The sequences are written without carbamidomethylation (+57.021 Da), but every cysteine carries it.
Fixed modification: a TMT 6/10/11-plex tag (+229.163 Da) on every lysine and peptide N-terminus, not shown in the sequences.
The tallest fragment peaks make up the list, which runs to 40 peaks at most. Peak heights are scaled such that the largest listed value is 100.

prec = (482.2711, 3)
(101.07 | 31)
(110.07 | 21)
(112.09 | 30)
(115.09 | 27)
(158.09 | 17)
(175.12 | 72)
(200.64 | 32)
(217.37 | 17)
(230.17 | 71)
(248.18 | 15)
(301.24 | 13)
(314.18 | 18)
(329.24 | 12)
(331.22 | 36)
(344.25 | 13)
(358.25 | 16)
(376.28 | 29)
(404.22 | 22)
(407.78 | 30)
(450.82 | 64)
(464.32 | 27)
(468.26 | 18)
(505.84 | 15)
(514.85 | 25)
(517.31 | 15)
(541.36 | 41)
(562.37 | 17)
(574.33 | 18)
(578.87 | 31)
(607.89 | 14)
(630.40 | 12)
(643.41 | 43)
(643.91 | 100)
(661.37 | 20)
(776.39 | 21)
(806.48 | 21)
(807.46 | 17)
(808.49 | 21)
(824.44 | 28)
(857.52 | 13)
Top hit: TPLQDSGITQR 99%
PTMs: only the fixed ones
Elemental formula: C58[13C]4H106N17[15N]O21
Precursor error: +2.1 ppm
Bonds covered: 8 of 10
From protein: tRNA N6-adenosine threonylcarbamoyltransferase (Osgep, Q9WVS2)
Position in protein: 313-323
Protein's organism: Rattus norvegicus
Residues the ladder does not order: P2-L3, T9-Q10
Fragment ions: imm. Q (101.07), imm. R-NH3 (112.09), y1-NH3 (158.09), y1 (175.12), whole tag (230.17), b1 (331.22), y3 (404.22), y4 (517.31), b3 (541.36), y5 (574.33), y6 (661.37), y7 (776.39)

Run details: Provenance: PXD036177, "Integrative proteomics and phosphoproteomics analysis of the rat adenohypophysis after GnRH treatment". This sample is of Rattus norvegicus origin. Recorded for this sample: material: adenohypophysis; multiplexed conditions: negative control and GnRH (gonadorelin) treated. Cleaved with trypsin. Which instrument and fragmentation? Q Exactive HF and HCD.